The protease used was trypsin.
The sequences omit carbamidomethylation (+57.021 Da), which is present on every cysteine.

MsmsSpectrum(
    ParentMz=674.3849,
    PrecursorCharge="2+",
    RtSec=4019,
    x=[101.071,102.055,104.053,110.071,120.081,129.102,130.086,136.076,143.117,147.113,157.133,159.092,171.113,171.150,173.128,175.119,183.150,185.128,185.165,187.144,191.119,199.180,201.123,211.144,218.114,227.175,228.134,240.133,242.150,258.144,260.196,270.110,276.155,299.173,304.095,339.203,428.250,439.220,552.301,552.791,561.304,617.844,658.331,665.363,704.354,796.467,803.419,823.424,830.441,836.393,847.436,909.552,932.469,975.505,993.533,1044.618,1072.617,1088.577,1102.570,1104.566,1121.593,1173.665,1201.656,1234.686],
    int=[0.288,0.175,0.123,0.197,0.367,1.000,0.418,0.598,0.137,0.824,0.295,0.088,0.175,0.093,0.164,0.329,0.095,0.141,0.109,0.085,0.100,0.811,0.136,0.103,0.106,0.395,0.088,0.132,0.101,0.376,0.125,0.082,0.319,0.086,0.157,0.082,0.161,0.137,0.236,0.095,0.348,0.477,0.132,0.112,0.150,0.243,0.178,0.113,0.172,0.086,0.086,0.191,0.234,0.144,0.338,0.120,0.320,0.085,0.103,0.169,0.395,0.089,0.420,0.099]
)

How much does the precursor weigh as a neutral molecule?
M = (m/z − 1.00728) × 2 = 1346.755 Da.

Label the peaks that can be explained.
147.113 is y1, 276.155 is y2, 439.220 is y3, 552.301 is y4, 823.424 is y6, 993.533 is y8, 1121.593 is y9, 561.304 is y9 2+, 1234.686 is y10, 617.844 is y10 2+, 227.175 is b2, 796.467 is b7, 909.552 is b8, 1072.617 is b9, 1201.656 is b10, 129.102 is y1-H2O, 130.086 is y1-NH3, 258.144 is y2-H2O, 1104.566 is y9-NH3, 552.791 is y9-NH3 2+, 199.180 is a2, 1044.618 is a9, 1173.665 is a10, 143.117 is GI-CO internal, 171.113 is GI internal, 242.150 is LQ internal, 299.173 is LQG internal, 101.071 is imm Q, 102.055 is imm E, 136.076 is imm Y

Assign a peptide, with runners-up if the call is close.
#1 ILQGIRDLYEK (near certain, 99%)

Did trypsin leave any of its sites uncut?
Total missed: 1 (after R6).